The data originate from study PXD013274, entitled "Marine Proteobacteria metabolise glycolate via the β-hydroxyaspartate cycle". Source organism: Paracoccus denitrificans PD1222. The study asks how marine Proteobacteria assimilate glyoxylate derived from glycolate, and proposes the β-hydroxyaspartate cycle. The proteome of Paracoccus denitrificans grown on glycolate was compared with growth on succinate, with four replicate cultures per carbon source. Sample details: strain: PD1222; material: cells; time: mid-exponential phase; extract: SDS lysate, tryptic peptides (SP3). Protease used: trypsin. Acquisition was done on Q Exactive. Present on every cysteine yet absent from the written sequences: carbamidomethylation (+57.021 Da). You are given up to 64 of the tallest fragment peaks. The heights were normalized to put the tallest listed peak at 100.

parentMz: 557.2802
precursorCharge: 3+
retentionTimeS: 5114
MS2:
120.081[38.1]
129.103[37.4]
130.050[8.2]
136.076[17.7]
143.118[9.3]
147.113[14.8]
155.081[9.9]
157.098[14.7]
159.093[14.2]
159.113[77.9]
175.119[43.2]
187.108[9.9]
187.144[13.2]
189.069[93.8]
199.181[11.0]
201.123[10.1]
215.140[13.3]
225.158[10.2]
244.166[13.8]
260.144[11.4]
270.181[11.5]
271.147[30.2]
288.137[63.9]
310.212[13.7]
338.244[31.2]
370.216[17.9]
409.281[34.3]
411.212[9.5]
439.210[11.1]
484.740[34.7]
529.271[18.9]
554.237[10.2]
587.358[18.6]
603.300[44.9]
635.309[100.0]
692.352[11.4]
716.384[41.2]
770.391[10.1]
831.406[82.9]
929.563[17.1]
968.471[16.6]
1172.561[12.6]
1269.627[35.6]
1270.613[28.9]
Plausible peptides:
#1 MGVLPGFHDLGGQWR | 99%
Mods: none
Theoretical neutral mass: 1668.8195 Da
Matched intensity: 64%
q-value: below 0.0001
Protein match: 4-alpha-glucanotransferase (Pden_4424, A1BAE4)
Location: 12-26
Fragment assignments: 120.081 [immonium F], 129.103 [GV-CO internal], 155.081 [PG internal], 157.098 [GV internal], 159.093 [immonium W], 175.119 [y1], 189.069 [b2], 260.144 [a3], 270.181 [GVL internal], 288.137 [b3], 310.212 [VLP internal], 411.212 [b8-H2O^2+], 439.210 [PGFH internal], 484.740 [y8^2+], 554.237 [PGFHD internal], 603.300 [y5], 635.309 [y11^2+], 716.384 [y6], 831.406 [y7], 968.471 [y8], 1172.561 [y10], 1269.627 [y11]